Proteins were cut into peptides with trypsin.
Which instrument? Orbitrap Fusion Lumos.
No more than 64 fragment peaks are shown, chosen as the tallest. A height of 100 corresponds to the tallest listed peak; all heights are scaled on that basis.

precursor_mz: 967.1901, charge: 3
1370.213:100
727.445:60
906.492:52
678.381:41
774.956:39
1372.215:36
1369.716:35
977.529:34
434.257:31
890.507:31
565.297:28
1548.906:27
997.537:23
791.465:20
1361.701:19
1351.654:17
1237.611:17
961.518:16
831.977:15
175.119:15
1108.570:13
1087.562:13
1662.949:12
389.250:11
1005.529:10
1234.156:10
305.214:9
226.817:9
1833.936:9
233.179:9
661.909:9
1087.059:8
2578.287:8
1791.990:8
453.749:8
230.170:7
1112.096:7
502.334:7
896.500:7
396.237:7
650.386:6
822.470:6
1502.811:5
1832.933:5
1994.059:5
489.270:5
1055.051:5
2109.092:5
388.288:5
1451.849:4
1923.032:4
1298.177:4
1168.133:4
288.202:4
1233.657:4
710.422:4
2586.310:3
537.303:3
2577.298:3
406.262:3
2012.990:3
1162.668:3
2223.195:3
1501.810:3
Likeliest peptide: (+304.21)-EMLLDAMENPEK(+304.21)YPQLTIR [secure, 99%]
Calculated mass: 2898.5480 Da
Mass error: +0.2 ppm
Matched intensity: 69%
Observed mass: 2898.548 Da
Order not fixed by the main ion series: P14-Q15
Assignments:
175.119	y1
288.202	y2
305.214	whole tag
389.250	y3
406.262	a1
434.257	b1
502.334	y4
537.303	a2
565.297	b2
650.386	a3
661.909	y8++
678.381	b3
710.422	y6-NH3
727.445	y6
774.956	y10++
791.465	b4
822.470	int. PEK(+304.21)Y
831.977	y11++
890.507	y7
896.500	y12++
906.492	b5
961.518	parent-NH3+++
977.529	b6
997.537	y14++
1005.529	b12++
1055.051	y15++
1087.059	b13++
1087.562	b13++ M+1
1108.570	b7
1168.133	y17++
1233.657	y18++
1234.156	y18++ M+1
1237.611	b8
1298.177	b17-NH3++
1351.654	b9
1451.849	y9
1548.906	y10
1662.949	y11
1791.990	y12
1923.032	y13
1994.059	y14
2109.092	y15